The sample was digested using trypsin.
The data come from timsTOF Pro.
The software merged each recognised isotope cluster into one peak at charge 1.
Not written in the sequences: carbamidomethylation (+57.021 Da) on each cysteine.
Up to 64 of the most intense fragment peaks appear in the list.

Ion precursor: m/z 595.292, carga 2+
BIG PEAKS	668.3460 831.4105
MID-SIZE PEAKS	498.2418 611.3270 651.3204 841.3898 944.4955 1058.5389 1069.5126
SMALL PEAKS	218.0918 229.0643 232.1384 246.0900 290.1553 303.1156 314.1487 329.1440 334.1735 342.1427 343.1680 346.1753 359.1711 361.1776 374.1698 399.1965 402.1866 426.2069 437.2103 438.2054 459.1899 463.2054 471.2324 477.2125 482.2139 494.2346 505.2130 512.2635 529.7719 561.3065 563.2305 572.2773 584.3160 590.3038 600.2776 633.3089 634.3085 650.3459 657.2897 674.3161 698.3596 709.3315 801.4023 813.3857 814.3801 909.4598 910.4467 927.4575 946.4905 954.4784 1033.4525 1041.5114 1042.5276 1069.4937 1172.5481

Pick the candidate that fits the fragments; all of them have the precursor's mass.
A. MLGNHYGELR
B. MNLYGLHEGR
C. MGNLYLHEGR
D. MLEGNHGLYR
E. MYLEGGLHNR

B (MNLYGLHEGR). Totals of matched b and y ions: 2 for A, 11 for B, 7 for C, 3 for D and 2 for E.

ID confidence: 99%
Peak annotations: 218.0918: a2; 229.0643: b2-NH3; 232.1384: y2; 246.0900: b2; 334.1735: int. LYG; 342.1427: b3-NH3; 343.1680: y3-H2O; 359.1711: b3; 361.1776: y3; 437.2103: int. GLHE; 471.2324: int. YGLH; 498.2418: y4; 505.2130: b4-NH3; 529.7719: y9^2+; 611.3270: y5; 651.3204: y6-NH3; 668.3460: y6; 814.3801: y7-NH3; 831.4105: y7; 927.4575: y8-NH3; 944.4955: y8; 1041.5114: y9-NH3; 1058.5389: y9